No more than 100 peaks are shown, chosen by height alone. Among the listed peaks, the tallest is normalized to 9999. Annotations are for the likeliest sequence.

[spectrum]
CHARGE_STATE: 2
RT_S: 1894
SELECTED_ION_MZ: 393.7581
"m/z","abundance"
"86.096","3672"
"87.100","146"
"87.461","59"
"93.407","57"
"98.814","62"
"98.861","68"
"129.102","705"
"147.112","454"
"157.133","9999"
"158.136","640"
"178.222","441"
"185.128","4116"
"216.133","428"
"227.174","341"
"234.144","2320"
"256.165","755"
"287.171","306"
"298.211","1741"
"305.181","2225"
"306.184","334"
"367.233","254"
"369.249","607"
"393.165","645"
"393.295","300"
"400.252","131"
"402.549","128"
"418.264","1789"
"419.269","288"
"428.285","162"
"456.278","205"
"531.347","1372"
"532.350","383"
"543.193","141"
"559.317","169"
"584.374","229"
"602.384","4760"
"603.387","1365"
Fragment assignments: imm(L/I) (86.096), imm(L/I) isotope (87.100), y1-H2O (129.102), y1 (147.112), a2 (157.133), a2 isotope (158.136), b2 (185.128), y2-H2O (216.133), internal LL (227.174), y2 (234.144), b3 (256.165), y3-H2O (287.171), internal LAL (298.211), y3 (305.181), y3 isotope (306.184), b4 (369.249), y4-H2O (400.252), y4 (418.264), y4 isotope (419.269), y5 (531.347), y5 isotope (532.350), y6-H2O (584.374), y6 (602.384), y6 isotope (603.387)
Peptide: ALALLASK
Estimated confidence: 99%
Modified residues: none
Share of listed intensity explained: 94%
Protein match: Lipoprotein (MSMEG_3058, A0QWT6)
Organism: Mycolicibacterium smegmatis
Observed mass: 785.502 Da
Residues whose order the peaks leave open: A1-L2

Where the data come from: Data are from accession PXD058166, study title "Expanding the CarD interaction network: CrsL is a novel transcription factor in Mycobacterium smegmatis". Organism of origin: Mycolicibacterium smegmatis. Sample details: material: cells; genotype: CarD-FLAG; treatment: anhydrotetracycline induction; dose: 1 ng/mL anhydrotetracycline; time: stationary phase (24 h); medium: Middlebrook 7H9 with 0.2% glycerol and 0.05% Tween 80; extract: anti-FLAG immunoprecipitation eluate. Digestion of the proteins employed trypsin. Spectra were recorded on Orbitrap Fusion Lumos using HCD fragmentation.